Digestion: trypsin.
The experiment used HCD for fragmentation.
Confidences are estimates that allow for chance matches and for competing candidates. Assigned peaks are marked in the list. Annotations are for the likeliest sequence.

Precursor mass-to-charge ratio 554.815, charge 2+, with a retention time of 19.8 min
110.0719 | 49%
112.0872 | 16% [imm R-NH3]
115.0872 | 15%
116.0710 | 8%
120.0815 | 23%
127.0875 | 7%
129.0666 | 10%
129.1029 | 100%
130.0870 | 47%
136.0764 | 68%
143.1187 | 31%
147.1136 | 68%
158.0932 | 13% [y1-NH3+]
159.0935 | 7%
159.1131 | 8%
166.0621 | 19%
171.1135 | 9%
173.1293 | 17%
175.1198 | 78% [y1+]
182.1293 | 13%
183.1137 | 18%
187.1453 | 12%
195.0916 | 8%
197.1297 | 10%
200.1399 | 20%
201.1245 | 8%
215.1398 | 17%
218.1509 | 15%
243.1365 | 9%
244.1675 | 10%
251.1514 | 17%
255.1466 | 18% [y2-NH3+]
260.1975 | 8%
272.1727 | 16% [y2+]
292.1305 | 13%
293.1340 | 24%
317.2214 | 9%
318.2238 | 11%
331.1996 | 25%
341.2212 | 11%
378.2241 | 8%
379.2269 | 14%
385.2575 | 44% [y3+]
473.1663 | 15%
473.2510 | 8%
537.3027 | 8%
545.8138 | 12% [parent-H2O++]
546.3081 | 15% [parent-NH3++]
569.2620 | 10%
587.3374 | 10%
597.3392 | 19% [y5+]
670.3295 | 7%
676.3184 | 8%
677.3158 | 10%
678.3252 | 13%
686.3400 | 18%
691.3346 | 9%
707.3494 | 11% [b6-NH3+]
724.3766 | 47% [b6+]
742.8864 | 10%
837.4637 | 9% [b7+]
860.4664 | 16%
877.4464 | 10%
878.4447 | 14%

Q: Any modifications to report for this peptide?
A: No modification to report.

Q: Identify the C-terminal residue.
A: The residue is arginine (R).

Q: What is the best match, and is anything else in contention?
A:
  QNLRPDIPR, firm